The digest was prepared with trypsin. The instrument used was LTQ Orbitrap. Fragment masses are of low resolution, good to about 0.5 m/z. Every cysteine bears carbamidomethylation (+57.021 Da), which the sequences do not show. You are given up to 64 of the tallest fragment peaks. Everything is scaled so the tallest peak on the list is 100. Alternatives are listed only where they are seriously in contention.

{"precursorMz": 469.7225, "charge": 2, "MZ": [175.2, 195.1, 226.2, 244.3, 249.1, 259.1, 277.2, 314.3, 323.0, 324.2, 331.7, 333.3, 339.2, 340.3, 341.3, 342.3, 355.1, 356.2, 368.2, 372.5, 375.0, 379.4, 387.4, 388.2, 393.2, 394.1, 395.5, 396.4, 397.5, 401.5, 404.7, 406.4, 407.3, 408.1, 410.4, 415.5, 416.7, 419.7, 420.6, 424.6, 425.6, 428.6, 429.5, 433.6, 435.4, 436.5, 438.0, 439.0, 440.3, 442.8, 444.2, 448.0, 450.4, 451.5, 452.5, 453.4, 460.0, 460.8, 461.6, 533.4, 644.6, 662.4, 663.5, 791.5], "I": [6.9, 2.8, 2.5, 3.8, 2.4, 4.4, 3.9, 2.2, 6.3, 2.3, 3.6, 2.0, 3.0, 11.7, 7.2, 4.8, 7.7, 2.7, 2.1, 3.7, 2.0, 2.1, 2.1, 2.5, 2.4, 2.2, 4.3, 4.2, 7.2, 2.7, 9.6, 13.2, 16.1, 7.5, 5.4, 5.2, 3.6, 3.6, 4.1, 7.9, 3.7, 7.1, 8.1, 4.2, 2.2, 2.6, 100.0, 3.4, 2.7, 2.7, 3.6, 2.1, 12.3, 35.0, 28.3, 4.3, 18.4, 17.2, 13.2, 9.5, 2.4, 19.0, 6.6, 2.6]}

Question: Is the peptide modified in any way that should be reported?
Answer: Yes, this peptide has oxidation on M1.

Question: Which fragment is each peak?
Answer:
175.2  y1
249.1  a2
259.1  b2-H2O
277.2  b2
388.2  b3-H2O
406.4  b3
533.4  y4
662.4  y5
663.5  y5+i
791.5  y6

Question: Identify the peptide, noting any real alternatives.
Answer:
1. M(+15.99)EEETKR (98%)

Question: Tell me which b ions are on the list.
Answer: b2 and b3.

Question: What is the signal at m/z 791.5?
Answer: m/z 791.5 represents y6, namely the last 6 residues (EEETKR), charge 1+.

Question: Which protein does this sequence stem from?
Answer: Phosphatidylinositol transfer protein alpha isoform (Pitpna, P53810), residues 247 to 253.